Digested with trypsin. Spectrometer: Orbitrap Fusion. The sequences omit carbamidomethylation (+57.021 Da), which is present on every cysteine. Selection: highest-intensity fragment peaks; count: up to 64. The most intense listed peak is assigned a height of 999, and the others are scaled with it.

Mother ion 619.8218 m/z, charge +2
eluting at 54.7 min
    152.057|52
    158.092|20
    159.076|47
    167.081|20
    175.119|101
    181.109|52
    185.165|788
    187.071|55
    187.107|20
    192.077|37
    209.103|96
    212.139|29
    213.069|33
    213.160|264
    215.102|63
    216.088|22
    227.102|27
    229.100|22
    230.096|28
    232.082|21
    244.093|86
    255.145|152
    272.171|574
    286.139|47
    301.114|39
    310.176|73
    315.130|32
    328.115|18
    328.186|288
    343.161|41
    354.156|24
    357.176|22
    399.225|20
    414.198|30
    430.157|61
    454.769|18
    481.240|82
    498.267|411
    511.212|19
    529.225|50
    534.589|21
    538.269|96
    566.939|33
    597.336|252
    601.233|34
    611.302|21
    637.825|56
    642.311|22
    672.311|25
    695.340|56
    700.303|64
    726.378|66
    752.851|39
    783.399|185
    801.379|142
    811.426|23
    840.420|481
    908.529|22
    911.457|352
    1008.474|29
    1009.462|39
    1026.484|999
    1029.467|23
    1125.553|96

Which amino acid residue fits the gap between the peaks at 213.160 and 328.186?
Observed difference: 115.026. Matching residue: aspartate (D). Residue mass: 115.027.

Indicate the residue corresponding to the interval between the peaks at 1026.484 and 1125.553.
Here the gap is 99.069, a match for valine (V) with its residue mass of 99.068.

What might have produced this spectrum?
IVDAGGEVPEPR (confidence 0.99)

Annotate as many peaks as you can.
m/z 1026.484: y10
m/z 185.165: a2
m/z 272.171: y2
m/z 840.420: y8
m/z 498.267: y4
m/z 911.457: y9
m/z 328.186: b3
m/z 213.160: b2
m/z 597.336: y5
m/z 783.399: y7
m/z 255.145: y2-NH3
m/z 175.119: y1
m/z 1125.553: y11
m/z 244.093: DAG internal
m/z 481.240: y4-NH3
m/z 310.176: b3-H2O
m/z 726.378: y6
m/z 215.102: VD internal
m/z 187.071: DA internal
m/z 286.139: VDA internal
m/z 159.076: DA-CO internal
m/z 343.161: VDAG internal
m/z 1009.462: y10-NH3
m/z 301.114: DAGG internal
m/z 315.130: AGGE internal
m/z 1008.474: y10-H2O
m/z 227.102: PE internal
m/z 642.311: b7
m/z 187.107: VD-CO internal
m/z 158.092: y1-NH3
m/z 399.225: b4
Likely interfering peptide: HAYDNVPMYK (2+), giving b2 209.103, y4 538.269, b5 601.233, b6 700.303, y8 1029.467